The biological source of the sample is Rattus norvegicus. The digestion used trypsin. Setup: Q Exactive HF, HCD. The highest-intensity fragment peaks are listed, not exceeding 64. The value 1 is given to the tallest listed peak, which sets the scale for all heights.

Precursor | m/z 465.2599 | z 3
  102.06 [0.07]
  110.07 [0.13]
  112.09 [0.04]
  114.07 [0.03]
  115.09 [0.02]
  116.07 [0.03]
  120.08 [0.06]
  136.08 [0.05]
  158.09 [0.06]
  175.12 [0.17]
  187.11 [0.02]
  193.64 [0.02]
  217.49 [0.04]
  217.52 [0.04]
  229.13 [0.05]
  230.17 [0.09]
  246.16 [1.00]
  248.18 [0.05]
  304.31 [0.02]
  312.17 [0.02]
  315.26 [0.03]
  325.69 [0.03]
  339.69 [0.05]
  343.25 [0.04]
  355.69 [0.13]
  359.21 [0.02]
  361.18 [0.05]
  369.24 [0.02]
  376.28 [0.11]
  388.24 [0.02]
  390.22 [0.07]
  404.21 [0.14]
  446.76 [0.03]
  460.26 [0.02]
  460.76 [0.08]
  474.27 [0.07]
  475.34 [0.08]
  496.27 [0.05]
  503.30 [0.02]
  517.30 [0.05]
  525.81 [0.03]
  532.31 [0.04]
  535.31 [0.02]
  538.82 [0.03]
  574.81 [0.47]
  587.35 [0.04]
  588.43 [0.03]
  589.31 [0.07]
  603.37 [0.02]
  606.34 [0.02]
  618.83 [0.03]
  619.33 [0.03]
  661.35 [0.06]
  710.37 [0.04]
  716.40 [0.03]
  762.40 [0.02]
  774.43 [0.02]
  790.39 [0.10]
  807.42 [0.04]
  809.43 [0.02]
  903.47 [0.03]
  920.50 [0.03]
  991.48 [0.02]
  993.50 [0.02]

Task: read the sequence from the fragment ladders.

Precursor m/z 465.2599, charge 3+, neutral mass 1392.758 Da.

y ions read from the C-terminal end; the starting point is water plus a proton (19.018):
y1 175.12: +156.10 = R
y2 246.16: +71.04 = A
y3 361.18: +115.02 = D
y4 474.27: +113.09 = L/I
y5 587.35: +113.08 = L/I
y6 716.40: +129.05 = E
Last y ion to whole peptide (MH+): 677.37 = a stretch of undetermined residues

b ions read from the N-terminal end; the starting point is a proton (1.007):
b? 807.42: +806.41 = a stretch of undetermined residues
b? 920.50: +113.08 = L/I

Sequence with mass gaps: (677.37 Da)ELLDAR. Each L may be isoleucine.

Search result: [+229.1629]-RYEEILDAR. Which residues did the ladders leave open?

[+229.1629]-RYE weighs 677.370, for the gap of 677.37.
Total: 1392.756 Da calculated, 1392.758 Da from the precursor.

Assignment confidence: 99%
Peaks accounted for: [(102.06, "Imm-E"), (112.09, "Imm-R-17"), (136.08, "Imm-Y"), (158.09, "y1-17"), (175.12, "y1"), (193.64, "b1^2"), (229.13, "y2-17"), (230.17, "tag ion"), (246.16, "y2"), (339.69, "b3^2"), (361.18, "y3"), (404.21, "b4^2"), (460.76, "b5^2"), (474.27, "y4"), (517.30, "b6^2"), (532.31, "b2-17"), (574.81, "b7^2"), (587.35, "y5"), (661.35, "b3-17"), (716.40, "y6"), (790.39, "b4-17"), (807.42, "b4"), (903.47, "b5-17"), (920.50, "b5"), (991.48, "y8-17")]